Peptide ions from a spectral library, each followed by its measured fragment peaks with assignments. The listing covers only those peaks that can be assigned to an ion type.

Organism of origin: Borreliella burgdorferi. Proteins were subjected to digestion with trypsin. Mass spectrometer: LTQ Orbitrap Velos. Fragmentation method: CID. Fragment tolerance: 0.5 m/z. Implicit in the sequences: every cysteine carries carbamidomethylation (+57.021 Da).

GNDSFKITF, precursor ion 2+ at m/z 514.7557
166.1 20 y1
249.2 4 y2-H2O
267.2 24 y2
287.2 7 b3
374.2 9 b4
380.3 7 y3
432.4 13 b8 2+
486.3 8 y8 2+
503.2 6 b5-H2O
506.0 95 precursor-H2O 2+
508.3 19 y4
521.2 4 b5
649.2 12 b6
655.4 19 y5
656.4 6 y5 isotope
742.4 21 y6
743.5 6 y6 isotope
762.4 46 b7
763.4 15 b7 isotope
846.4 11 b8-NH3
847.4 4 b8-NH3 isotope
857.4 22 y7
858.5 7 y7 isotope
863.4 100 b8
864.4 37 b8 isotope
Confidence in the match: firm, 99%

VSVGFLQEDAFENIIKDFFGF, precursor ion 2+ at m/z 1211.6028
760.5 87 y6
860.3 30 b8
873.4 69 y7
953.6 78 b17 2+
968.6 20 y8-H2O
986.6 58 y8
1100.6 88 y9
1118.8 41 y19 2+
1193.6 100 b11
1194.7 68 b11 isotope
1229.5 33 y10
1376.6 26 y11
1377.6 23 y11 isotope
1549.6 48 b14
1550.6 42 b14 isotope
1562.6 32 y13
1563.7 32 y13 isotope
1662.8 40 b15
1663.7 29 b15 isotope
1691.6 23 y14
Confidence in the match: firm, 99%

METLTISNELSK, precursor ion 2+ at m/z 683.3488
234.2 3 y2
261.1 5 b2
344.2 3 b3-H2O
362.3 5 b3
457.3 6 b4-H2O
458.4 2 b4-H2O isotope
475.2 3 b4
476.3 2 y4
553.4 2 y10 2+
558.2 8 b5-H2O
576.2 5 b5
590.3 9 y5
591.3 2 y5 isotope
659.3 3 y6-H2O
671.3 13 b6-H2O
672.4 4 b6-H2O isotope
674.5 100 precursor-H2O 2+
677.3 35 y6
678.3 3 y6 isotope
758.3 4 b7-H2O
776.4 2 b7
790.4 19 y7
791.5 6 y7 isotope
890.5 3 b8
891.5 29 y8
892.5 8 y8 isotope
1004.4 9 y9
1005.6 3 y9 isotope
1105.5 20 y10
1106.6 8 y10 isotope
1114.6 4 b10-H2O
Confidence in the match: firm, 99%

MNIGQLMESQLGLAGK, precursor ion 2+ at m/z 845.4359
359.3 9 b3
445.3 22 y5
527.2 11 b5-NH3
544.3 12 b5
558.4 18 y6
640.3 31 b6-NH3
657.4 21 b6
686.5 12 y7
723.2 44 y14 2+
771.4 31 b7-NH3
772.5 13 b7-NH3 isotope
773.5 45 y8
774.6 14 y8 isotope
780.1 18 y15 2+
788.5 13 b7
836.8 86 precursor-H2O 2+
902.5 50 y9
903.5 24 y9 isotope
1033.5 100 y10
1034.5 35 y10 isotope
1146.6 58 y11
1147.6 18 y11 isotope
1228.6 10 b11-NH3
1245.7 20 b11
1331.7 48 y13
1332.7 24 y13 isotope
1415.8 17 b13
1486.7 24 b14
1487.7 16 b14 isotope
Confidence in the match: firm, 99%

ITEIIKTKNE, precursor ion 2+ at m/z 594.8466
197.2 13 b2-H2O
215.1 9 b2
326.3 14 b3-H2O
344.2 16 b3
390.3 9 y3
429.3 11 a4
457.3 19 b4
487.9 65 y8 2+
491.3 23 y4
538.2 38 y9 2+
570.5 22 b5
585.7 100 precursor-H2O 2+
619.3 50 y5
620.4 14 y5 isotope
715.5 10 y6-NH3
732.5 53 y6
733.4 20 y6 isotope
799.6 12 b7
845.5 27 y7
846.6 11 y7 isotope
927.7 18 b8
928.6 10 b8 isotope
974.5 38 y8
975.6 13 y8 isotope
Confidence in the match: firm, 99%

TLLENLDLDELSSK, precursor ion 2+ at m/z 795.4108
321.3 10 y3
434.3 11 y4
543.3 10 a5
554.3 12 b5-NH3
563.4 13 y5
666.5 16 b6-H2O
667.5 24 b6-NH3
678.4 33 y6
679.6 16 y6 isotope
684.5 20 b6
688.6 77 y12 2+
786.2 85 precursor-H2O 2+
906.5 100 y8
907.5 31 y8 isotope
912.5 15 b8
1019.6 29 y9
1020.6 11 y9 isotope
1027.7 13 b9
1133.6 44 y10
1134.7 23 y10 isotope
1262.6 34 y11
1263.6 16 y11 isotope
1375.7 30 y12
1376.7 17 y12 isotope
Confidence in the match: good, 90%